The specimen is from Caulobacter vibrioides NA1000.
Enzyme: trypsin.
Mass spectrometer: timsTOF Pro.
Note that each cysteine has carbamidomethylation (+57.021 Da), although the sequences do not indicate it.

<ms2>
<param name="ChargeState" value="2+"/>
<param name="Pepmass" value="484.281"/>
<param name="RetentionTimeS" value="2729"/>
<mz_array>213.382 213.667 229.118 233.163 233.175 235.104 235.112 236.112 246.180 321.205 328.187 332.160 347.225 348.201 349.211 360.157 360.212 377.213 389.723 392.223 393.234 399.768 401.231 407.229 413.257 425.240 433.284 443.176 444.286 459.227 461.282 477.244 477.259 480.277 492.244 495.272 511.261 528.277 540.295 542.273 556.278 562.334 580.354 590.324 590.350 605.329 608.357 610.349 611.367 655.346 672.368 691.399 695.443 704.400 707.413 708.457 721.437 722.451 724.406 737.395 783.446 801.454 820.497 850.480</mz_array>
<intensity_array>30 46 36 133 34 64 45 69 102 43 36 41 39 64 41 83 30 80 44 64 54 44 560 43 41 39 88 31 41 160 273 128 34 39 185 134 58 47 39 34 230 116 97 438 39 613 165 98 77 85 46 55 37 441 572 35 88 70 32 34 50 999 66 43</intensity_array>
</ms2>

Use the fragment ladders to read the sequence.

For precursor m/z 484.281 and charge 2+: neutral mass 966.547 Da.

y-ion series, C-terminus onward, starting at 19.018 (water plus a proton):
y ion 360.212: +341.194 = a gap of unknown composition
y ion 610.349: +250.137 = a gap, perhaps H + L/I
y ion 707.413: +97.064 = P
y ion 820.497: +113.084 = L/I
Gap between the last y ion and the whole peptide (MH+): 147.06 = F

Reading from the N-terminal end, the b series starts at a proton (1.007):
b ion 495.272: +494.265 = a gap of unknown composition
b ion 608.357: +113.085 = L/I
b ion 721.437: +113.080 = L/I
b ion 850.480: +129.043 = E
Remainder from the last b ion to MH+ minus water: 99.06 = V

Joining the ladders at b 495.272 and y 610.349: 137.06 = H

Result: FIPHIIEV, 966.554 Da (calculated). The mass differences alone cannot distinguish L from I.

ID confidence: 0.99
Fragment assignments: 707.413: y6; 608.357: b5; 495.272: b4; 233.163: a2; 610.349: y5; 721.437: b6; 820.497: y7; 850.480: b7; 590.350: b5-H2O; 229.118: y2-H2O; 477.259: b4-H2O; 360.212: y3